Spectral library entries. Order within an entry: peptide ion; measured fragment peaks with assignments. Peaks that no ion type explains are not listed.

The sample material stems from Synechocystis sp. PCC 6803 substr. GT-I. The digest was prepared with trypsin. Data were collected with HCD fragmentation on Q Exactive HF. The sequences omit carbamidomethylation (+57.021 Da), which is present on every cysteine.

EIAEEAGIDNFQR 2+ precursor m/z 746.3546
173.092 10 internal AE-28
175.119 31 y1
201.087 58 internal AE
215.139 92 a2
225.124 12 b2-18
231.098 14 internal EE-28
243.134 33 b2
259.092 17 internal EE
296.161 24 b3-18
303.177 9 y2
312.119 12 internal AEE-18
314.171 15 b3
330.129 36 internal AEE
425.202 11 b4-18
564.289 35 y4
679.315 51 y5
737.844 18 p-17^2
792.399 18 y6
849.421 100 y7
920.459 83 y8
1031.490 9 y9-18
1049.501 48 y9
1178.544 30 y10
1249.582 58 y11
Assignment confidence: 0.99

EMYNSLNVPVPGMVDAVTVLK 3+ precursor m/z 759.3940
169.134 29 internal VP-28
197.129 15 internal VP
233.095 6 a2
260.197 9 y2
261.090 6 b2
278.114 6 internal YN
286.122 19 internal PGM
385.190 10 internal VPGM
460.313 12 y4
500.217 12 internal PGMVD
559.381 6 y5
565.318 89 y11^2
571.254 7 internal PGMVDA
607.218 11 b5-18
625.229 7 b5
630.418 15 y6
720.302 6 b6-18
745.445 30 y7
834.344 6 b7-18
835.331 11 b7-17
844.514 24 y8
852.354 16 b7
933.413 21 b8-18
934.405 22 b8-17
951.424 31 b8
975.554 13 y9
1032.576 31 y10
1129.629 100 y11
1325.750 18 y13
Assignment confidence: 0.99

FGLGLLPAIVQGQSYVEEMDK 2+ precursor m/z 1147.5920
169.097 5 internal PA
282.181 8 internal LPA
284.197 6 internal LGL
341.218 11 internal IVQ
375.202 13 b4
460.292 31 a5
488.287 27 b5
573.376 29 a6
583.360 10 b6-18
601.371 14 b6
651.265 7 y5
847.410 9 y15^2
1000.430 7 y8
1185.509 19 y10
1296.543 10 y11-17
1313.569 12 y11
1412.637 24 y12
1525.723 8 y13
1596.760 5 y14
1676.792 6 y15-17
1693.812 100 y15
1806.899 8 y16
Assignment confidence: 0.99